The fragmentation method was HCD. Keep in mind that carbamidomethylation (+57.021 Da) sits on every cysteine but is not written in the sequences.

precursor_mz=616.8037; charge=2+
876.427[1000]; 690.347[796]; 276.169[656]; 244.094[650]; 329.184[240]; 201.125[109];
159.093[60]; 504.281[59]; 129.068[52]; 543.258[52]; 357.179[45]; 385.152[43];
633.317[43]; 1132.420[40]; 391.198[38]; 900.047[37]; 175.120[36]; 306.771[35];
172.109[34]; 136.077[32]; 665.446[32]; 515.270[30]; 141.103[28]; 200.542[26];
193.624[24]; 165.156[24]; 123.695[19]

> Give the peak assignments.
129.068,b2
159.093,immonium W
175.120,y1
244.094,b3
276.169,y2
329.184,a4
357.179,b4
391.198,y3
504.281,y4
543.258,b5
690.347,y6
876.427,y7

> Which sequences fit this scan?
1. AGDIWGEIDTR: very strong

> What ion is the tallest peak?
m/z 876.427: y7, the last 7 residues (WGEIDTR), charge 1+.

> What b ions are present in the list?
b2, b3, b4 and b5.

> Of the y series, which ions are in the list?
y1, y2, y3, y4, y6 and y7.

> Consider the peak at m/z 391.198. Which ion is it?
The peak at m/z 391.198 is y3: the last 3 residues (DTR), charge 1+.